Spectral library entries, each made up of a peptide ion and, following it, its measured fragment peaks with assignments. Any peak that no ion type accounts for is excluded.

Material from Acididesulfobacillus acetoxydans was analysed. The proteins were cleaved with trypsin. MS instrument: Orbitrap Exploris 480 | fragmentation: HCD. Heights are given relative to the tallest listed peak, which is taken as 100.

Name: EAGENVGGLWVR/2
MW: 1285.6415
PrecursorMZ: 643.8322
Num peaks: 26
102.056 9 a1
159.078 2 internal-GE-28
173.093 11 a2
175.120 10 y1
183.078 8 b2-18
186.124 5 internal-NV-28
187.072 15 internal-GE
201.088 5 b2
214.120 2 internal-NV
258.109 4 b3
274.189 5 y2
283.105 4 internal-GEN-18
301.116 9 internal-GEN
369.142 5 b4-18
460.269 11 y3
483.185 8 b5-18
484.171 4 b5-17
573.358 4 y4
582.256 9 b6-18
630.376 15 y5
687.397 100 y6
786.465 21 y7
883.484 3 y8-17
900.510 31 y8
1029.551 5 y9
1086.573 19 y10
Probability: 0.99